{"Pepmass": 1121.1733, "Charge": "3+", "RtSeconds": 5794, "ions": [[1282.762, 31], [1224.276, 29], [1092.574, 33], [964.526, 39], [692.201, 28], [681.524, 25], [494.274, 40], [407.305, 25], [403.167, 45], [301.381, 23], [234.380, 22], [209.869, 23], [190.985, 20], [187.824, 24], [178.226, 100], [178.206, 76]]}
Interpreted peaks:
ion	m/z
y4+	494.274
y7+	964.526
y8+	1092.574
b3+	403.167
Rank 1: C[+57.0215]LELEEMMEEQGYEEQQIQEK[+114.0429]VATFR, low
Observed mass: 3360.498 Da

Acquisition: The sample analysed here came from Homo sapiens. Conditions of this sample: strain: HEK293T; material: cells; genotype: mysterin wild type overexpression; extract: K-ε-GG ubiquitin remnant peptide enrichment. Digestion enzyme: trypsin. The instrument in this experiment was Orbitrap Fusion Lumos; ions were fragmented by HCD.